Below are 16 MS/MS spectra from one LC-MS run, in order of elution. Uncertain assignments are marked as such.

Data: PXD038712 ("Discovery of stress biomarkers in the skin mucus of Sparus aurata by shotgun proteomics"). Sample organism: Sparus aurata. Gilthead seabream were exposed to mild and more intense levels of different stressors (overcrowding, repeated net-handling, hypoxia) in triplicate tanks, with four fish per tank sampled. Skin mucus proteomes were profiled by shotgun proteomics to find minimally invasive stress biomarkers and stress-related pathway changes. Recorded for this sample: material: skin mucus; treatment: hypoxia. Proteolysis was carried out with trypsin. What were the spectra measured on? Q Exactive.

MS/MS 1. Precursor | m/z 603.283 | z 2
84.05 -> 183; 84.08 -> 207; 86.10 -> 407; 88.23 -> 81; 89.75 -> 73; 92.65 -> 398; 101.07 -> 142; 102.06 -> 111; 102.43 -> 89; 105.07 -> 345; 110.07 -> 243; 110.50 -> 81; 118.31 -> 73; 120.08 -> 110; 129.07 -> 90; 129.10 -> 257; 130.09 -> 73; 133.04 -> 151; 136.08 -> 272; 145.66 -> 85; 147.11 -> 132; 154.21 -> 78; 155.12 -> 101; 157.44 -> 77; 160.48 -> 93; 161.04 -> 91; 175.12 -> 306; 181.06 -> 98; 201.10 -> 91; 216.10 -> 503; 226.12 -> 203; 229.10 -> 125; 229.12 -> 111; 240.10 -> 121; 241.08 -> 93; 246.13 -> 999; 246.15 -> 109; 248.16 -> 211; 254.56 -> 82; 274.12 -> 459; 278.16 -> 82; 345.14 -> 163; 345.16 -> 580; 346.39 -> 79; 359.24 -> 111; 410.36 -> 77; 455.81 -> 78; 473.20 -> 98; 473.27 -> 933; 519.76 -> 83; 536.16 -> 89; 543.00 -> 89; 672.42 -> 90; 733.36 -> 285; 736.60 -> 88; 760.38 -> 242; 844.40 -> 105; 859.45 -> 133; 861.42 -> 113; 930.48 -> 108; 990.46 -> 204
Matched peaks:
* 175.12 = y(1)
* 246.15 = y(2)
* 359.24 = y(3)
* 733.36 = y(7)
* 861.42 = y(8)
* 990.46 = y(9)
* 216.10 = b(2)
* 345.14 = b(3)
* 473.20 = b(4)
* 844.40 = y(8)-NH3
* 84.05 = imm. E-H2O
* 86.10 = imm. L/I
* 101.07 = imm. Q
* 102.06 = imm. E
Leading candidate: SQEQMGADIAR - 99%

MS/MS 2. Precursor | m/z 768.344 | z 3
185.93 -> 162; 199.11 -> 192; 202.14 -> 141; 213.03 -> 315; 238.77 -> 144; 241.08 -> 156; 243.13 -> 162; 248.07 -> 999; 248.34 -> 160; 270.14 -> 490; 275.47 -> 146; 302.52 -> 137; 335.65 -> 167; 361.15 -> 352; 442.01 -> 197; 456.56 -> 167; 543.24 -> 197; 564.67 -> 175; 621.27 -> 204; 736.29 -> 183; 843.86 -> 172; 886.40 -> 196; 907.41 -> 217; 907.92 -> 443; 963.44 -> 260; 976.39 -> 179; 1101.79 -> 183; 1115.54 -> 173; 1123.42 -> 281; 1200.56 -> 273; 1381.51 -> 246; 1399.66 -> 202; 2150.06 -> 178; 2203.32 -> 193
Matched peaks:
* 886.40 = y(8)
* 1200.56 = y(11)
* 1399.66 = y(13)
* 907.41 = y(17) 2+
* 248.07 = b(2)
* 361.15 = b(3)
* 543.24 = internal PESTQ
* 907.92 = y(17) 2+ M+1
Leading candidate: SC[Carbamidomethyl]LEPESTQASNLSNHTDANK - 90%

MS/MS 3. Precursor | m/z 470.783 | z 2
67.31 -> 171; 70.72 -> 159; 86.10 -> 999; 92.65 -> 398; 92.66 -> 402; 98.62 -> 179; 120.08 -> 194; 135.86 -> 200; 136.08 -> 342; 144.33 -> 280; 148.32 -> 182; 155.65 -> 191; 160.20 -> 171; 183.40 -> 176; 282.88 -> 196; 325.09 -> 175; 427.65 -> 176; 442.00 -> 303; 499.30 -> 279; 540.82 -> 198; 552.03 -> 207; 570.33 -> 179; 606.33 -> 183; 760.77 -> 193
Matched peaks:
* 499.30 = y(4)
* 570.33 = b(5)
* 86.10 = imm. L/I
Leading candidate: KAIEQPVR - 90%

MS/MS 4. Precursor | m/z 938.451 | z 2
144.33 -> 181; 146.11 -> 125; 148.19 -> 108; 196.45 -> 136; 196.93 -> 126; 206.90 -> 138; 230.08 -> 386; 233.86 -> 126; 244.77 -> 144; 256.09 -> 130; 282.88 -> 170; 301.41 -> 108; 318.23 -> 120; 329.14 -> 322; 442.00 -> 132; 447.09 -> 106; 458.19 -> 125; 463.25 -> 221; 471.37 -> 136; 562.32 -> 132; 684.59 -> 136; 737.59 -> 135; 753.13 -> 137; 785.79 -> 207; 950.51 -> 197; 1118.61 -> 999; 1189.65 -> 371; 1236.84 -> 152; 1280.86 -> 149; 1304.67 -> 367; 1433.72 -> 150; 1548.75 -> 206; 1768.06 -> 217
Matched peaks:
* 463.25 = y(4)
* 562.32 = y(5)
* 950.51 = y(9)
* 1118.61 = y(11)
* 1189.65 = y(12)
* 1304.67 = y(13)
* 230.08 = b(2)
* 329.14 = b(3)
Leading candidate: NDVDGADAPATSSLVQSTK - 90%

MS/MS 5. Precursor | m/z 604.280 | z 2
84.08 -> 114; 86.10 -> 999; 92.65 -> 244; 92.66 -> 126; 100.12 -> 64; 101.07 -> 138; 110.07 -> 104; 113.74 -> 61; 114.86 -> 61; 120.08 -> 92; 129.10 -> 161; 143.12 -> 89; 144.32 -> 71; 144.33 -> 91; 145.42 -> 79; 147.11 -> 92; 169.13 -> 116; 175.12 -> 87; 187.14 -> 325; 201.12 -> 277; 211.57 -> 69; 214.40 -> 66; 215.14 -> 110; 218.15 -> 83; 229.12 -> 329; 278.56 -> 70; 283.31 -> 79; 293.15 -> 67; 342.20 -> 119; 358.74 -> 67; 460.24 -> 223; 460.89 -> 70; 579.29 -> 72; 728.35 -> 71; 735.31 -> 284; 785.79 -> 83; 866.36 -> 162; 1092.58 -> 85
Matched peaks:
* 147.11 = y(1)
* 218.15 = y(2)
* 735.31 = y(7)
* 866.36 = y(8)
* 229.12 = b(2)
* 342.20 = b(3)
* 129.10 = y(1)-H2O
* 201.12 = a(2)
* 84.08 = imm. K-NH3
* 86.10 = imm. L/I
Leading candidate: LDLMDEGTDAK - 99%

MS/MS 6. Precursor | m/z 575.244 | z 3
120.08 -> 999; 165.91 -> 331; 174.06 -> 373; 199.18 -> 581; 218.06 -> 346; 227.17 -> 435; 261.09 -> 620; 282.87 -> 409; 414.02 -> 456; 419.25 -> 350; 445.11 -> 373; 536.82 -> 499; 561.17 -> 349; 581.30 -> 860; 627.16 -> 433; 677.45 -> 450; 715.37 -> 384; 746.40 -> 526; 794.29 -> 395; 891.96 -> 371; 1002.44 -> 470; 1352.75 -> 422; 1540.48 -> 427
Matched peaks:
* 581.30 = y(5)
* 1002.44 = y(8)
* 218.06 = b(2)
* 120.08 = imm. F
Leading candidate: GC[Carbamidomethyl]LFEDNC[Carbamidomethyl]FPAEHK - 60%

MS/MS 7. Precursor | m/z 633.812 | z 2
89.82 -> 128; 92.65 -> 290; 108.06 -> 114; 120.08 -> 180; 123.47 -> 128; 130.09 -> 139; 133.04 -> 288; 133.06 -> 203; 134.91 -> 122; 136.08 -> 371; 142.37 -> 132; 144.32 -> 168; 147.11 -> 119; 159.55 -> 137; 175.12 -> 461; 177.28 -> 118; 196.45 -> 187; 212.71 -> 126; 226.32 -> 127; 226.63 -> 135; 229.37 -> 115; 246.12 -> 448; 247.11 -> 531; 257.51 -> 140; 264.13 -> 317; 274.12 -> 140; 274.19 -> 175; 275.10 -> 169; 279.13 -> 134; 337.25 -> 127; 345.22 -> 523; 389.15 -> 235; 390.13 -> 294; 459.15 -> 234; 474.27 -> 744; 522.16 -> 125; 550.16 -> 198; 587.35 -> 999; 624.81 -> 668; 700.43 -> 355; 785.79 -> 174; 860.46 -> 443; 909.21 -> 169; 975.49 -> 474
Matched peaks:
* 175.12 = y(1)
* 274.19 = y(2)
* 345.22 = y(3)
* 474.27 = y(4)
* 587.35 = y(5)
* 700.43 = y(6)
* 860.46 = y(7)
* 975.49 = y(8)
* 274.12 = b(2)-H2O
* 275.10 = b(2)-NH3
* 389.15 = b(3)-H2O
* 390.13 = b(3)-NH3
* 550.16 = b(4)-NH3
* 264.13 = a(2)
* 624.81 = parent-H2O 2+
* 133.04 = imm. C(cam)
* 136.08 = imm. Y
Leading candidate: QYDC[Carbamidomethyl]LLEAVR - 99%

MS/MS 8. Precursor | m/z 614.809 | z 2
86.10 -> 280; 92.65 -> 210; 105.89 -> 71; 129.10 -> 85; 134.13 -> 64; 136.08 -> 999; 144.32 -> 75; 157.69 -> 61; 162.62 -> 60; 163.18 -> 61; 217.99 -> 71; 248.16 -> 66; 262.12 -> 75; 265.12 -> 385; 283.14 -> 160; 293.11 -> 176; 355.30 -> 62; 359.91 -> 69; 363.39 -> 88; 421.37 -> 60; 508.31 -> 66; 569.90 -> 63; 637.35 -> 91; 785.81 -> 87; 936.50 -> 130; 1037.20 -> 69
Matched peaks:
* 248.16 = y(2)
* 508.31 = y(4)
* 637.35 = y(5)
* 936.50 = y(8)
* 293.11 = b(2)
* 129.10 = y(1)-H2O
* 265.12 = a(2)
* 86.10 = imm. L/I
* 136.08 = imm. Y
Leading candidate: YEADIEFITK - 90%

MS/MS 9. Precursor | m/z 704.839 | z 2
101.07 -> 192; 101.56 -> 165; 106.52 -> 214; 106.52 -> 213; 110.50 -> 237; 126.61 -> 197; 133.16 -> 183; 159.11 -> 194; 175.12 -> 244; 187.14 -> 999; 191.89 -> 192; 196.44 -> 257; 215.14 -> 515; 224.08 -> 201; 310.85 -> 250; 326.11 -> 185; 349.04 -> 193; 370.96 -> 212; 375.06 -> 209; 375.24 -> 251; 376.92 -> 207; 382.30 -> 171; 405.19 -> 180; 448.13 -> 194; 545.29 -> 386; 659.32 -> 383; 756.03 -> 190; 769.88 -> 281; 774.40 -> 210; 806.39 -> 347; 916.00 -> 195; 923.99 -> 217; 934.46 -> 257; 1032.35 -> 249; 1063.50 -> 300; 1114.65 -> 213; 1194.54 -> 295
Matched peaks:
* 175.12 = y(1)
* 545.29 = y(4)
* 659.32 = y(5)
* 806.39 = y(6)
* 934.46 = y(7)
* 1063.50 = y(8)
* 1194.54 = y(9)
* 215.14 = b(2)
* 187.14 = a(2)
* 101.07 = imm. Q
Leading candidate: TIMEQFNPC[Carbamidomethyl]LR - 99%

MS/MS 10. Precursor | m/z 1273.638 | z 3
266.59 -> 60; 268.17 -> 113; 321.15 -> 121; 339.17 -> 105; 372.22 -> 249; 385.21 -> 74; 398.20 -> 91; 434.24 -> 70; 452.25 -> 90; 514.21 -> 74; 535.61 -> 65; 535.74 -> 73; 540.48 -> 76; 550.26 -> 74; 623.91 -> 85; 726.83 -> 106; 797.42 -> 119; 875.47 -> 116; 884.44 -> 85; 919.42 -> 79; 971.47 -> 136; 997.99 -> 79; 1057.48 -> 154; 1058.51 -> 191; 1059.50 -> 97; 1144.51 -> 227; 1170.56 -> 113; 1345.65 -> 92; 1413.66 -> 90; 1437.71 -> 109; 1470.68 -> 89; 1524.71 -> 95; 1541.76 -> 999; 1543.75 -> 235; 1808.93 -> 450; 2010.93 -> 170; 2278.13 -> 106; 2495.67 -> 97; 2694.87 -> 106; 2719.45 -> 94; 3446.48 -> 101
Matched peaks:
* 372.22 = y(3)
* 797.42 = y(7)
* 884.44 = y(8)
* 971.47 = y(9)
* 1058.51 = y(10)
* 1345.65 = y(13)
* 1541.76 = y(15)
* 1808.93 = y(18)
* 385.21 = b(3)
* 1057.48 = b(9)
* 1144.51 = b(10)
* 1470.68 = b(14)
* 2010.93 = b(20)
* 2278.13 = b(23)
* 1437.71 = y(30)-NH3 2+
* 726.83 = b(14)-H2O 2+
* 268.17 = internal PAV
* 398.20 = internal PASAA
Leading candidate: RVEIADDEESPASAAPASTLPAVPVTSVSSSPQAEPQK - 90%

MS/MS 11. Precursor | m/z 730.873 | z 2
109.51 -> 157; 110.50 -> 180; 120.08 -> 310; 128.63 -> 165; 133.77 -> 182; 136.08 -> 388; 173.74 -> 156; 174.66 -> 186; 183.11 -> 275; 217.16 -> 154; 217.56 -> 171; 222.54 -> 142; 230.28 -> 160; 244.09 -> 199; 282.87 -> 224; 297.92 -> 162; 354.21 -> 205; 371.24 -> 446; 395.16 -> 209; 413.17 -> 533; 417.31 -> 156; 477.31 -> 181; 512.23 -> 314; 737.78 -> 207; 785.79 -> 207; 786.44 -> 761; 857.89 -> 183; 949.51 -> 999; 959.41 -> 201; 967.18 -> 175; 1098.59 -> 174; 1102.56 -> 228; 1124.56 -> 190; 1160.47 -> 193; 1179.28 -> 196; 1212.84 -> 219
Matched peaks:
* 371.24 = y(3)
* 786.44 = y(7)
* 949.51 = y(8)
* 413.17 = b(4)
* 512.23 = b(5)
* 354.21 = y(3)-NH3
* 395.16 = b(4)-H2O
* 959.41 = b(9)-H2O
* 183.11 = a(2)
* 136.08 = imm. Y
Leading candidate: [Gln->pyro-Glu]-QVSDVYSNTLPVR - 90%

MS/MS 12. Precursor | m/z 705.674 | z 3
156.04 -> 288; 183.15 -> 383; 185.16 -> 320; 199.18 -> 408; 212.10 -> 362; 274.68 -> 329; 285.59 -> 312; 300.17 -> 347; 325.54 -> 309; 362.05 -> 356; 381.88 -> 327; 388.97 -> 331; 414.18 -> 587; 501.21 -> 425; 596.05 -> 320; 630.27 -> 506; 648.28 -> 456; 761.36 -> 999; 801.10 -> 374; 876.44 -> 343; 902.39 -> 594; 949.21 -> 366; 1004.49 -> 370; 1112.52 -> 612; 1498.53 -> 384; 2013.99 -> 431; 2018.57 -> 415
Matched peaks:
* 902.39 = y(7)
* 1112.52 = y(9)
* 414.18 = b(3)
* 501.21 = b(4)
* 648.28 = b(5)
* 761.36 = b(6)
* 630.27 = b(5)-H2O
Leading candidate: [Acetyl]-AYHSFLLEPISC[Carbamidomethyl]HAWNK - 90%

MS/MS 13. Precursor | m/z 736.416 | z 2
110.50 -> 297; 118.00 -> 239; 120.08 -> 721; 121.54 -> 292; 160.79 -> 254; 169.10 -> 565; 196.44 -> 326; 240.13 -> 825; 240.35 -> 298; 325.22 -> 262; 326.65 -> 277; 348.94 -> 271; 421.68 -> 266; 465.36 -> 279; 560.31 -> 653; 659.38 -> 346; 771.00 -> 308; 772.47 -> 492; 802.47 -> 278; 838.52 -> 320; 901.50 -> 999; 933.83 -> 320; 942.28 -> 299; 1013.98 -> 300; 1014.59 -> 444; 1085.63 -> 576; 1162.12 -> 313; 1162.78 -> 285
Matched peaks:
* 560.31 = y(6)
* 659.38 = y(7)
* 772.47 = y(8)
* 901.50 = y(9)
* 1014.59 = y(10)
* 1085.63 = y(11)
* 240.13 = internal PAA
* 120.08 = imm. F
Leading candidate: AFPAALELVASGAVR - 90%

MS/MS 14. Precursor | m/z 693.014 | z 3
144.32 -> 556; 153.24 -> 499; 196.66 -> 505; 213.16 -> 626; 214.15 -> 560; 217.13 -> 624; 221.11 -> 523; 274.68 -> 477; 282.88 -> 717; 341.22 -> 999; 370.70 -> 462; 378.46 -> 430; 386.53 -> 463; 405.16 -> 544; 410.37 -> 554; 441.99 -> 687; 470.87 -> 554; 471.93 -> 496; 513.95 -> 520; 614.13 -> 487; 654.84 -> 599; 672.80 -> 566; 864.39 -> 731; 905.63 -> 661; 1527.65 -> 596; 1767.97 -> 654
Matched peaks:
* 864.39 = y(6)
* 213.16 = b(2)
* 341.22 = b(3)
Leading candidate: IVQIPFC[Carbamidomethyl]GGIQC[Carbamidomethyl]EEWIK - 60%

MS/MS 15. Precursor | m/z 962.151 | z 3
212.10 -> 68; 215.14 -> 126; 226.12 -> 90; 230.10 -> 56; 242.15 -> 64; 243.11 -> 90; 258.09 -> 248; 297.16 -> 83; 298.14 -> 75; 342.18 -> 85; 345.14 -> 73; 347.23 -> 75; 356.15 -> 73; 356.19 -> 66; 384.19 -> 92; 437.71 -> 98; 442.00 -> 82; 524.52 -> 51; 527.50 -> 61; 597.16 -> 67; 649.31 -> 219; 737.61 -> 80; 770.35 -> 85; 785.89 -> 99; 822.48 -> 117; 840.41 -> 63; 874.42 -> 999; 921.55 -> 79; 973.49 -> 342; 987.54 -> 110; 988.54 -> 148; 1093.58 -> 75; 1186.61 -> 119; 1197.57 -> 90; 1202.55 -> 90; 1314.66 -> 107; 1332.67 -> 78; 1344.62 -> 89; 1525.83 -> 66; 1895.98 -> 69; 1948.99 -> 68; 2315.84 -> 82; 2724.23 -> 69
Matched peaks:
* 649.31 = y(7)
* 874.42 = y(9)
* 437.71 = y(9) 2+
* 973.49 = y(10)
* 1186.61 = y(12)
* 1314.66 = y(13)
* 1197.57 = b(11)
* 1344.62 = b(12)
* 215.14 = a(2)
* 212.10 = internal PN
* 226.12 = internal PQ
* 230.10 = internal PC[Carbamidomethyl]-CO
* 242.15 = internal IQ
* 243.11 = internal QN
* 258.09 = internal PC[Carbamidomethyl]
* 297.16 = internal PQA
* 342.18 = internal QNV
* 345.14 = internal ASGE
* 356.19 = internal IQN
* 384.19 = internal PQAS
Leading candidate: ELPC[Carbamidomethyl]PNTSIGQFLIQNVVPQASGESAK - 90%

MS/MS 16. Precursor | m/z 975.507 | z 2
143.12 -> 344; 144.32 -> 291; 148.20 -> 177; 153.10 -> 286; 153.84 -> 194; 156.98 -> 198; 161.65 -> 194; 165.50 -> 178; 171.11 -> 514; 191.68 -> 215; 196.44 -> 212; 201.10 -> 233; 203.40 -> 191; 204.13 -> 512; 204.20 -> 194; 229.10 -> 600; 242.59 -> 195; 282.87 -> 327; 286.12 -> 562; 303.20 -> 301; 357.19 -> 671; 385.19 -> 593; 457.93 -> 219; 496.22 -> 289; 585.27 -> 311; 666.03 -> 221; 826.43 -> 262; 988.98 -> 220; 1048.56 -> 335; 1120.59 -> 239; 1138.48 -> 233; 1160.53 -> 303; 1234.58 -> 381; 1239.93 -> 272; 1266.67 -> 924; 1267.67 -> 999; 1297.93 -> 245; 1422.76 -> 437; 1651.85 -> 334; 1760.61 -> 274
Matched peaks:
* 204.13 = y(2)
* 303.20 = y(3)
* 1048.56 = y(9)
* 1266.67 = y(11)
* 1422.76 = y(13)
* 171.11 = b(2)
* 585.27 = b(6)
* 153.10 = b(2)-H2O
* 143.12 = a(2)
* 286.12 = internal PMG
* 385.19 = internal PMGV
* 1267.67 = y(11) M+1
Leading candidate: VAEPMGVFAEDIFQLVGK - 90%